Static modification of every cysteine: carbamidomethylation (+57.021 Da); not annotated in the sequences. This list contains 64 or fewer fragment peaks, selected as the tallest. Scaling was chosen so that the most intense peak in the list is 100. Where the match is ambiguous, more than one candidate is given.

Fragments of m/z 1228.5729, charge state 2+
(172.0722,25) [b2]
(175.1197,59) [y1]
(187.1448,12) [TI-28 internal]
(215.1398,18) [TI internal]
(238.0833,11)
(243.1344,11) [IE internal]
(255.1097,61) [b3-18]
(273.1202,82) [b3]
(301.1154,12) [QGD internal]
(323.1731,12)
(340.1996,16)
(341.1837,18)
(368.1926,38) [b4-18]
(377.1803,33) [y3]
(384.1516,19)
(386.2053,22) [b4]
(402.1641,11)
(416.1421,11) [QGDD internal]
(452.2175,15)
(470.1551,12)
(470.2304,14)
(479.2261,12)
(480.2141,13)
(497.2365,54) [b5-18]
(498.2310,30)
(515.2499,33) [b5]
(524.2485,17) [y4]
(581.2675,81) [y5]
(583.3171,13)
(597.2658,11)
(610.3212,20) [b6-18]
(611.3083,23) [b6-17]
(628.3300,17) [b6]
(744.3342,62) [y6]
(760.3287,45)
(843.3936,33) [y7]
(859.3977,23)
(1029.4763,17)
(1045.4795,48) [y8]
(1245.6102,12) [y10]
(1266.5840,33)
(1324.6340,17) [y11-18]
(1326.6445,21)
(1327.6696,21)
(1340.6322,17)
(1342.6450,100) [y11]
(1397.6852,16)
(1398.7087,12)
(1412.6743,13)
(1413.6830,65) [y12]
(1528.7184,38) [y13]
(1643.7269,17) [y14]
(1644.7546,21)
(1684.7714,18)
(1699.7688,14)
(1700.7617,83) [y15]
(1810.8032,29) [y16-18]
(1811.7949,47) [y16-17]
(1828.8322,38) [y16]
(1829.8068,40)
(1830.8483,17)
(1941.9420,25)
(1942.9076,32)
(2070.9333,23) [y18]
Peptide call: GNTIEIQGDDAPSLW(ox)VYGFSDR (likely)

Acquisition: The analysed material came from Homo sapiens. Sample details: material: lens fiber cells; extract: urea-insoluble fraction. The peptides come from proteins digested with trypsin. How were the spectra acquired? On Q Exactive, using HCD.